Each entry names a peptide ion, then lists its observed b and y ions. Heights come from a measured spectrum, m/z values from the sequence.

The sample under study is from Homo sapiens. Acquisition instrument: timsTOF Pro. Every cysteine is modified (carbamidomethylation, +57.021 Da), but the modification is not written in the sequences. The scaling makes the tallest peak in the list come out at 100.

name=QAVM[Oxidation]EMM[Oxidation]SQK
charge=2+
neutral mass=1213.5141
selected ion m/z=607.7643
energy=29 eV
mz;Height;label
299.171;93;b3
362.203;82;y3
509.239;65;y4
575.249;54;b5
640.279;100;y5
769.322;45;y6
916.357;64;y7
1015.426;74;y8
1086.463;76;y9

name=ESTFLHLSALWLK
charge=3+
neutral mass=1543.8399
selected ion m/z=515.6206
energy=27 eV
mz;Height;label
318.130;86;b3
446.276;42;y3
484.290;83;y8++
540.832;62;y9++
559.360;18;y4
614.366;44;y10++
630.397;100;y5
664.890;92;y11++
708.406;60;y12++
717.429;51;y6
830.513;90;y7
915.457;44;b8
967.572;74;y8

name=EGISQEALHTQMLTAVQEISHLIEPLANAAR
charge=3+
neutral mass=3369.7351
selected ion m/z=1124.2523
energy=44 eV
mz;Height;label
502.273;41;y5
712.410;16;y7
715.326;34;b7
828.410;38;b8
831.452;100;y15++
841.453;44;y8
919.459;60;b17++
954.537;40;y9
983.981;54;b18++
1066.516;27;b10

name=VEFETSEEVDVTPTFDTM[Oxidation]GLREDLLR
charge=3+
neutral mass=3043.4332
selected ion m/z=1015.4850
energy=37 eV
mz;Height;label
229.118;73;b2
505.229;72;b4
606.277;100;b5
693.309;46;b6
822.352;51;b7
890.949;61;y15++
951.394;36;b8
997.996;86;y17++
1047.530;58;y18++
1112.052;77;y19++

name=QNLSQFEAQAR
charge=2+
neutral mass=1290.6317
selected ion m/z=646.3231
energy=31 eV
mz;Height;label
243.109;90;b2
356.193;32;b3
374.215;76;y3
443.225;14;b4
445.252;20;y4
571.283;8;b5
574.294;42;y5
718.352;37;b6
721.363;100;y6
847.394;11;b7
849.421;61;y7
918.432;25;b8
936.453;61;y8
1049.537;52;y9
1163.580;22;y10

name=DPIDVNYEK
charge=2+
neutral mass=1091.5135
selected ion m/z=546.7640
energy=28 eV
mz;Height;label
213.087;28;b2
276.155;23;y2
326.171;22;b3
439.219;42;y3
441.198;44;b4
540.266;32;b5
553.262;33;y4
652.330;48;y5
654.309;15;b6
767.357;100;y6
817.373;17;b7
880.441;17;y7
946.415;11;b8
977.494;11;y8

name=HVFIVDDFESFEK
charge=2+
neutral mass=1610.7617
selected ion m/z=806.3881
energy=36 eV
mz;Height;label
237.135;73;b2
384.203;100;b3
423.224;54;y3
497.287;75;b4
510.256;62;y4
596.355;74;b5
786.367;44;y6
826.409;54;b7
1102.520;17;b9
1115.489;32;y9
1189.552;42;b10
1228.573;32;y10
1336.621;58;b11
1375.642;11;y11

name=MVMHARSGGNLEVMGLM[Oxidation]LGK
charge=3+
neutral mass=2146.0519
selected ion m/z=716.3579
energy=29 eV
mz;Height;label
499.216;70;b4
711.360;85;y14++
757.357;80;b14++
789.411;92;y15++
842.410;87;b16++
993.511;63;y9
1000.980;100;b19++
1041.472;51;b10

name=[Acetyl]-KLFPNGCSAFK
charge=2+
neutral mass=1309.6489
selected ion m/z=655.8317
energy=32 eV
mz;Height;label
284.197;82;b2
431.265;87;b3
642.361;64;b5
669.302;6;y6
880.398;97;y8
1027.467;100;y9
1140.551;7;y10

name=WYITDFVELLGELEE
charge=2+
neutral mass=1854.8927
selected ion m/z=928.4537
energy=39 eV
mz;Height;label
350.150;98;b2
390.187;63;y3
463.234;30;b3
519.230;42;y4
564.282;32;b4
576.251;23;y5
679.309;39;b5
689.335;100;y6
802.419;44;y7
925.445;27;b7
931.462;43;y8
1030.530;58;y9
1054.488;50;b8
1167.572;27;b9
1280.656;46;b10
1466.720;13;b12

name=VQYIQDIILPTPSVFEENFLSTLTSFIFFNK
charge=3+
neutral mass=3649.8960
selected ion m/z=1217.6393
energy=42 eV
mz;Height;label
261.156;49;y2
391.198;46;b3
408.224;35;y3
408.226;65;y6++
504.282;35;b4
555.293;76;y4
632.340;61;b5
668.377;100;y5
747.367;51;b6
782.924;45;y13++
815.445;83;y6
860.451;54;b7
902.477;37;y7
968.988;58;y16++
973.535;65;b8
1003.525;24;y8
1086.619;18;b9
1116.609;65;y9
1183.672;15;b10
1184.099;59;y20++
1283.149;50;y22++
1304.688;51;y11
1417.773;38;y12